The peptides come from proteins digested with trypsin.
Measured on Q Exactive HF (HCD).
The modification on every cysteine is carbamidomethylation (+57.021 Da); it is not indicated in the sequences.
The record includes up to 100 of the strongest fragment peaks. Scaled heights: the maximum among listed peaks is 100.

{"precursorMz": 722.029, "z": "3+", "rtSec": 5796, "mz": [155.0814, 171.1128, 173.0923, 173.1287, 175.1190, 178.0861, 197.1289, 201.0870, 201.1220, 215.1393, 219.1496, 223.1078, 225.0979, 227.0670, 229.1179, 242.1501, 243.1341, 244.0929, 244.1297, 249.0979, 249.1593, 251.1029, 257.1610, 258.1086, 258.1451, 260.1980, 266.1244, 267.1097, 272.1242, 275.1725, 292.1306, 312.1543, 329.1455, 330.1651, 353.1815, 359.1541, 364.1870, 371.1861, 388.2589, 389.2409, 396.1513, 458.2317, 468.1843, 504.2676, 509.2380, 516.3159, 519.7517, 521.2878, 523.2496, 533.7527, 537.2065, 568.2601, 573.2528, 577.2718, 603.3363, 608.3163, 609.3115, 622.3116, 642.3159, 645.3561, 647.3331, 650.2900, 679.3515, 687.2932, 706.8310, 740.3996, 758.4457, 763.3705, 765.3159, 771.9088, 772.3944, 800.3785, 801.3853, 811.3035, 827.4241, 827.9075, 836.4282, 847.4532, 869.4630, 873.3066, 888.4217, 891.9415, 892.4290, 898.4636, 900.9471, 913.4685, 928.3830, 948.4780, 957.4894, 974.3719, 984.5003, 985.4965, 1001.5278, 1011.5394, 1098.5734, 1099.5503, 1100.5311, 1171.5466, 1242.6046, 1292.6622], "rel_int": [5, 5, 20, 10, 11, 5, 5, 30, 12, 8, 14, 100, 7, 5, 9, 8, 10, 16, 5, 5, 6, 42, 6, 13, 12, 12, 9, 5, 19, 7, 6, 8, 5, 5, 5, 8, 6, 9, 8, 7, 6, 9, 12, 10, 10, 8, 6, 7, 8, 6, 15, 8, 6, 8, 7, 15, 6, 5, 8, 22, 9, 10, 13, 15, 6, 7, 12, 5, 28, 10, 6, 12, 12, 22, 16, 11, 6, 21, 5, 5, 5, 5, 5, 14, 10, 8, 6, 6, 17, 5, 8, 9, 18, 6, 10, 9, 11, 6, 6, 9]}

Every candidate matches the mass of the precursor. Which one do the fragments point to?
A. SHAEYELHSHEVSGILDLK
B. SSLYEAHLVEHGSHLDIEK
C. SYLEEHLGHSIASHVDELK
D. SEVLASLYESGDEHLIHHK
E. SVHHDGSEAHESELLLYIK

C, i.e. SYLEEHLGHSIASHVDELK.

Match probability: 99%
Annotation:
* 223.11 = a2
* 251.10 = b2
* 957.49 = y17(2+)
* 827.42 = y7
* 898.46 = y8
* 260.20 = y2
* 827.91 = y15-17(2+)
* 900.95 = y16(2+)
* 509.24 = internal LEEH
* 504.27 = y4
* 1098.57 = y10
* 771.91 = y14(2+)
* 1292.66 = y12
* 577.27 = b10(2+)
* 568.26 = b10-18(2+)
* 603.34 = y5
* 389.24 = y3
* 740.40 = y6
* 836.43 = y15(2+)
* 533.75 = b9(2+)
* 364.19 = b3
* 948.48 = y17-18(2+)
* 396.15 = internal EEH
* 1011.54 = y9
* 888.42 = b16(2+)
* 892.43 = y16-17(2+)
* 891.94 = y16-18(2+)